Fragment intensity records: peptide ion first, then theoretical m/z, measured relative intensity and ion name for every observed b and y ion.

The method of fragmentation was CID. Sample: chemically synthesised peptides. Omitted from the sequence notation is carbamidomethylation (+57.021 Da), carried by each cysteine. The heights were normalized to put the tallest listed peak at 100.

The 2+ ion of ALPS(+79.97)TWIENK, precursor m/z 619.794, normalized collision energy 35
390.198 [2] "y(3)"
479.208 [7] "y(7)(2+)"
503.282 [2] "y(4)"
527.734 [100] "y(8)(2+)"
689.362 [1] "y(5)"
849.391 [1] "b(7)"
1054.460 [6] "y(8)"

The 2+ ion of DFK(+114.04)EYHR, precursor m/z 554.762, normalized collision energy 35
175.119 [8] "y(1)"
263.103 [1] "b(2)"
312.178 [13] "y(2)"
423.714 [49] "y(5)(2+)"
475.241 [23] "y(3)"
497.249 [100] "y(6)(2+)"
505.241 [19] "b(3)"
604.284 [39] "y(4)"
634.283 [3] "b(4)"
797.346 [3] "b(5)"
846.422 [14] "y(5)"
934.405 [12] "b(6)"

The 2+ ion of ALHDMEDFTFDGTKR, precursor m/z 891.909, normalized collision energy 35
322.187 [6] "b(3)"
437.214 [11] "b(4)"
461.283 [34] "y(4)"
568.255 [7] "b(5)"
576.310 [7] "y(5)"
673.806 [2] "y(11)(2+)"
697.297 [14] "b(6)"
723.378 [12] "y(6)"
731.319 [4] "y(12)(2+)"
799.849 [100] "y(13)(2+)"
804.854 [2] "b(14)(2+)"
812.324 [30] "b(7)"
824.426 [16] "y(7)"
856.391 [8] "y(14)(2+)"
959.393 [11] "b(8)"
971.495 [44] "y(8)"
1060.440 [7] "b(9)"
1086.521 [24] "y(9)"
1207.509 [3] "b(10)"
1215.564 [20] "y(10)"
1322.536 [26] "b(11)"
1346.604 [28] "y(11)"
1461.631 [25] "y(12)"
1480.605 [2] "b(13)"
1598.690 [1] "y(13)"
1608.700 [5] "b(14)"

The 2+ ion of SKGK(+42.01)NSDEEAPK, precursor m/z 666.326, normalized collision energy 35
216.134 [14] "b(2)"
244.166 [38] "y(2)"
273.156 [2] "b(3)"
315.203 [22] "y(3)"
380.185 [1] "b(7)(2+)"
443.261 [9] "b(4)"
444.245 [18] "y(4)"
445.199 [4] "y(8)(2+)"
509.228 [1] "b(9)(2+)"
530.251 [2] "y(9)(2+)"
544.746 [3] "b(10)(2+)"
557.304 [8] "b(5)"
558.762 [2] "y(10)(2+)"
573.288 [40] "y(5)"
593.273 [4] "b(11)(2+)"
622.810 [15] "y(11)(2+)"
644.336 [10] "b(6)"
688.315 [8] "y(6)"
759.363 [35] "b(7)"
775.347 [21] "y(7)"
888.406 [15] "b(8)"
889.390 [43] "y(8)"
1017.448 [31] "b(9)"
1059.495 [10] "y(9)"
1088.485 [84] "b(10)"
1116.517 [100] "y(10)"
1185.538 [2] "b(11)"

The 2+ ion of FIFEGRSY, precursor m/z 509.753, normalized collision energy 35
182.081 [2] "y(1)"
261.160 [29] "b(2)"
269.113 [2] "y(2)"
379.677 [13] "y(6)(2+)"
408.228 [6] "b(3)"
419.216 [3] "b(7)(2+)"
425.214 [1] "y(3)"
482.236 [15] "y(4)"
537.271 [5] "b(4)"
611.278 [14] "y(5)"
750.393 [2] "b(6)"
758.347 [100] "y(6)"
837.425 [3] "b(7)"
871.431 [1] "y(7)"

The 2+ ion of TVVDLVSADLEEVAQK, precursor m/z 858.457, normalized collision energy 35
275.171 [3] "y(2)"
300.192 [1] "b(3)"
346.208 [20] "y(3)"
415.219 [3] "b(4)"
445.277 [12] "y(4)"
528.303 [11] "b(5)"
574.320 [16] "y(5)"
627.371 [17] "b(6)"
651.351 [1] "y(12)(2+)"
703.362 [18] "y(6)"
708.864 [2] "y(13)(2+)"
714.403 [8] "b(7)"
758.399 [6] "y(14)(2+)"
785.440 [12] "b(8)"
816.446 [13] "y(7)"
900.467 [6] "b(9)"
931.473 [50] "y(8)"
1002.510 [36] "y(9)"
1013.551 [7] "b(10)"
1089.542 [100] "y(10)"
1142.594 [8] "b(11)"
1188.611 [31] "y(11)"
1271.637 [11] "b(12)"
1301.695 [4] "y(12)"
1370.705 [18] "b(13)"
1416.722 [7] "y(13)"
1441.742 [6] "b(14)"
1515.790 [4] "y(14)"
1569.801 [7] "b(15)"

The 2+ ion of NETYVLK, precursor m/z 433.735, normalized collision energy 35
147.113 [8] "y(1)"
244.093 [34] "b(2)"
260.197 [13] "y(2)"
261.668 [2] "y(4)(2+)"
312.192 [1] "y(5)(2+)"
345.140 [4] "b(3)"
359.265 [7] "y(3)"
376.713 [10] "y(6)(2+)"
508.204 [2] "b(4)"
522.329 [18] "y(4)"
607.272 [3] "b(5)"
623.376 [100] "y(5)"
720.356 [3] "b(6)"
752.419 [5] "y(6)"

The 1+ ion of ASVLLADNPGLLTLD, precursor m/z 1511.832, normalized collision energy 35
670.377 [1] "b(7)"
728.419 [75] "y(7)"
784.420 [11] "b(8)"
842.462 [17] "y(8)"
881.473 [3] "b(9)"
938.494 [8] "b(10)"
957.489 [4] "y(9)"
1028.526 [9] "y(10)"
1051.578 [48] "b(11)"
1141.610 [9] "y(11)"
1164.662 [100] "b(12)"
1254.694 [7] "y(12)"
1265.710 [42] "b(13)"
1378.794 [51] "b(14)"
1440.794 [1] "y(14)"